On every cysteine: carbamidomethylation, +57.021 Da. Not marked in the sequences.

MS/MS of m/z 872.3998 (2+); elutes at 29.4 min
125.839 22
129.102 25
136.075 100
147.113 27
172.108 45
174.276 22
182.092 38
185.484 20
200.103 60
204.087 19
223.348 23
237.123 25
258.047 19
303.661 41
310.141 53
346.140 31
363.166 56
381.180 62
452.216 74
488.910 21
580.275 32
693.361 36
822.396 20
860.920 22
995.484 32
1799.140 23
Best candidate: QAYTGNNSSQIQAAM[Dioxidation]K
Reliability: 90%
Molecular formula: C70H114N22O28S | Theoretical neutral mass: 1742.7894 Da | Precursor mass error: -2.5 ppm | Intensity explained: 71% | Bond coverage: 9 of 15 | Precursor neutral mass: 1742.785 Da
Marked peaks: imm. Y = 136.075 | y4 = 452.216 | y3 = 381.180 | b2 = 200.103 | b3 = 363.166 | y2 = 310.141 | a2 = 172.108 | b2-H2O = 182.092 | y6 = 693.361 | y9 = 995.484 | y5 = 580.275 | b3-NH3 = 346.140 | y1 = 147.113 | y1-H2O = 129.102

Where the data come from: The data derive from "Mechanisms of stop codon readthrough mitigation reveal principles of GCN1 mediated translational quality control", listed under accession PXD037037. The study covers Caenorhabditis elegans and Homo sapiens. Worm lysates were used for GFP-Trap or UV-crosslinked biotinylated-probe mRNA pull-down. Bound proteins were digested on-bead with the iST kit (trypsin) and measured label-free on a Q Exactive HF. Digestion was done with trypsin. Instrument = Q Exactive HF; fragmentation = HCD.